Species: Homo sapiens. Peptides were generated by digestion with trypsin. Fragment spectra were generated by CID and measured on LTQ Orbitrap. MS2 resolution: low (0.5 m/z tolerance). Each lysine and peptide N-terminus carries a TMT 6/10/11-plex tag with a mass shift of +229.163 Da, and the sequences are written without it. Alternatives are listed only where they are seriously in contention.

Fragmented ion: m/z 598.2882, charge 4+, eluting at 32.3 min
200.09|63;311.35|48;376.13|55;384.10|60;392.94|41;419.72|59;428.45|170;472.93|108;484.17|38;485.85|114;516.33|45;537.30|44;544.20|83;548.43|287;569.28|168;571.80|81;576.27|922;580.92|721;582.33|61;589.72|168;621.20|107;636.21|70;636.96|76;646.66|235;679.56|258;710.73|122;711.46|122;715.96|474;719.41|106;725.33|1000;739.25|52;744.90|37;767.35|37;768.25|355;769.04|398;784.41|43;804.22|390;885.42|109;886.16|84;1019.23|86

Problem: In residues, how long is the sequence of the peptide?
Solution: Its length is 16 residues.

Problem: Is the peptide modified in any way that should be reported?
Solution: The answer is no.

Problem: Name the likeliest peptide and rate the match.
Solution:
1. DKLESEMEDAYHEHQA [0.99]

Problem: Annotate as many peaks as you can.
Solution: y4 at 484.17 | y5 at 621.20 | y5(2+) at 311.35 | y6 at 784.41 | y6(2+) at 392.94 | y7(2+) at 428.45 | y8(2+) at 485.85 | b4(2+) at 472.93 | b5(2+) at 516.33 | b6(2+) at 580.92 | b7(2+) at 646.66 | b8(2+) at 710.73 | b9(2+) at 768.25 | b10(2+) at 804.22 | b11(2+) at 885.42 | b13(3+) at 679.56 | b14(3+) at 725.33 | y2-H2O at 200.09 | y6-NH3 at 767.35

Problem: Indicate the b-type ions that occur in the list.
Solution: b4, b5, b6, b7, b8, b9, b10, b11, b13 and b14.

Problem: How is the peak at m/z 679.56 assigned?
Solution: The signal at m/z 679.56 is annotated b13(3+): the first 13 residues (DKLESEMEDAYHE), charge 3+.

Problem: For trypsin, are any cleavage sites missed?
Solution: The peptide has 1, after K2.

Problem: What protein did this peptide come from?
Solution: Splicing factor, proline- and glutamine-rich (SFPQ, P23246), residues 517 to 532.